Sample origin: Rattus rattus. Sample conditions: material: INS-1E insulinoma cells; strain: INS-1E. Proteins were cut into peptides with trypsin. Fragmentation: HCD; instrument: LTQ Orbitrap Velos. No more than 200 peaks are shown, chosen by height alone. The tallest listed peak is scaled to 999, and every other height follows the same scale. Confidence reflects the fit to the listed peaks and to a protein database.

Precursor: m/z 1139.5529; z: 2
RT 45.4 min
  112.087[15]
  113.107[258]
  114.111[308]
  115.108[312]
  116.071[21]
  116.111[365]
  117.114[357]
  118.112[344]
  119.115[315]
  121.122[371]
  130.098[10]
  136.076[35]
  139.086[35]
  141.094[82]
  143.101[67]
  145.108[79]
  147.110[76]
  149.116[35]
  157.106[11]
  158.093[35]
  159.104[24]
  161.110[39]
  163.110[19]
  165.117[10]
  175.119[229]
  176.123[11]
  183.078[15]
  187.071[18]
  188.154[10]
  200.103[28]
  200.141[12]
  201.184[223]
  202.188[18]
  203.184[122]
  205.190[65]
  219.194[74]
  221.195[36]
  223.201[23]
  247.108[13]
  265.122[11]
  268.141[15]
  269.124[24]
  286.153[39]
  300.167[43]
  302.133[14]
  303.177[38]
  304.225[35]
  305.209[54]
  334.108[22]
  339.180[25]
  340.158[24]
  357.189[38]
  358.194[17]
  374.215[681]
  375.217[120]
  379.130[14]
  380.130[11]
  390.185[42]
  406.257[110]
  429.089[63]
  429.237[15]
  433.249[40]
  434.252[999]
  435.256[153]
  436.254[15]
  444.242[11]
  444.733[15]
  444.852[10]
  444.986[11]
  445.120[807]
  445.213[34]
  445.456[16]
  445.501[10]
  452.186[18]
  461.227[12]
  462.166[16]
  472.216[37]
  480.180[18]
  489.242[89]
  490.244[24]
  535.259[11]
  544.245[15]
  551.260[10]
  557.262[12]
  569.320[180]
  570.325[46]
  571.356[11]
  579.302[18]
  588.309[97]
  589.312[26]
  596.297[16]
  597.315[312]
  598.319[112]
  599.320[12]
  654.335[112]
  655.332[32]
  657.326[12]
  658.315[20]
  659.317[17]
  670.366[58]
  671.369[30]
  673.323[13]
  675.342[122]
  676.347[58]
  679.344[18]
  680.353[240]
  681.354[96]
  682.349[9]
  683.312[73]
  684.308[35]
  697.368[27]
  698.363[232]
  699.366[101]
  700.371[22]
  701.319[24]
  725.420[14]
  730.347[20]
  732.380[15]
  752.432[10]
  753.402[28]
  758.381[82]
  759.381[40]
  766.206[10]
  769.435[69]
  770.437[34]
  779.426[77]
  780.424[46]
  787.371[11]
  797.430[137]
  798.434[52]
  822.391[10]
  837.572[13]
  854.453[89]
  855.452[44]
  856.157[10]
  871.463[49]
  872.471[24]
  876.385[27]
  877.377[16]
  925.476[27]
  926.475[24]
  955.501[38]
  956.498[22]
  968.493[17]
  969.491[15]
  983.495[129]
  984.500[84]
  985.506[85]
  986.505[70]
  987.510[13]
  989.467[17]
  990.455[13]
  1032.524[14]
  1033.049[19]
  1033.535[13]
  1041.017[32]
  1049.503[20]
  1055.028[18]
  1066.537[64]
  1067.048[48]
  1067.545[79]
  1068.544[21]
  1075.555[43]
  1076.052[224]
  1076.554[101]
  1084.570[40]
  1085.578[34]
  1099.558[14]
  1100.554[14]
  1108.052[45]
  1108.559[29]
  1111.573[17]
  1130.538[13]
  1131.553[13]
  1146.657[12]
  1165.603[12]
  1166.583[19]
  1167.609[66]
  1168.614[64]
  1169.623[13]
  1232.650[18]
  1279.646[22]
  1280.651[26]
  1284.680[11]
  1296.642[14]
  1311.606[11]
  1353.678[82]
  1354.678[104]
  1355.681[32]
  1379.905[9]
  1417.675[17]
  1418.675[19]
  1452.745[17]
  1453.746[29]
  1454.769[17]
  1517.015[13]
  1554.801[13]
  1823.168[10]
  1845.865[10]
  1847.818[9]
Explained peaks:
mz,ion
175.119,y1+ +R
303.177,y2+ +Q
374.215,y3+ +A
489.242,y4+ +D
588.309,y5+ +V
675.342,y6+ +S
1049.503,y9+ +NLM(+15.99)
434.252,b1+ +(+304.21)-E
597.315,b2+ +Y
698.363,b3+ +T
797.430,b4+ +V
854.453,b5+ +G
983.495,b6+ +E
1130.538,b7+ +M(+15.99)
157.106,y1-H2O+
158.093,y1-NH3+
286.153,y2-NH3+
357.189,y3-NH3+
472.216,y4-NH3+
657.326,y6-H2O+
658.315,y6-NH3+
758.381,y7-CH4SO+
871.463,y8-CH4SO+
985.506,y9-CH4SO+
1084.570,y10-CH4SO+
1417.675,y13-CH4SO+
579.302,b2-H2O+
680.353,b3-H2O+
779.426,b4-H2O+
1066.537,b7-CH4SO+
1165.603,b8-CH4SO+
1279.646,b9-CH4SO+
406.257,a1+
569.320,a2+
670.366,a3+
769.435,a4+
955.501,a6+
187.071,int GE
200.103,int AQ
247.108,int M(+15.99)V
265.122,int YT
302.133,int SVD
334.108,int GEM(+15.99)
112.087,imm(R-NH3)
136.076,imm(Y)
305.209,cleaved tag
113.107,reporter ion
114.111,reporter ion
115.108,reporter ion
116.111,reporter ion
117.114,reporter ion
118.112,reporter ion
119.115,reporter ion
121.122,reporter ion
176.123,y1+ M+1
358.194,y3-NH3+ M+1
375.217,y3+ M+1
435.256,b1+ M+1
436.254,b1+ M+2
490.244,y4+ M+1
570.325,a2+ M+1
589.312,y5+ M+1
598.319,b2+ M+1
599.320,b2+ M+2
659.317,y6-NH3+ M+1
671.369,a3+ M+1
676.347,y6+ M+1
681.354,b3-H2O+ M+1
682.349,b3-H2O+ M+2
699.366,b3+ M+1
700.371,b3+ M+2
759.381,y7-CH4SO+ M+1
770.437,a4+ M+1
780.424,b4-H2O+ M+1
798.434,b4+ M+1
855.452,b5+ M+1
872.471,y8-CH4SO+ M+1
956.498,a6+ M+1
984.500,b6+ M+1
986.505,y9-CH4SO+ M+1
987.510,y9-CH4SO+ M+2
1067.545,b7-CH4SO+ M+1
1068.544,b7-CH4SO+ M+2
1085.578,y10-CH4SO+ M+1
1131.553,b7+ M+1
1280.651,b9-CH4SO+ M+1
1418.675,y13-CH4SO+ M+1
Suggested sequence: (+304.21)-EYTVGEM(+15.99)VNLM(+15.99)SVDAQR (very strong, 99%)
Calculated monoisotopic mass: 2277.0924 Da
Precursor error: -0.5 ppm
Share of listed intensity explained: 67%
Backbone bonds with an ion: 14 of 16
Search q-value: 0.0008
Protein: ATP-binding cassette sub-family C member 3 (Abcc3, O88563)
Residues: 401-417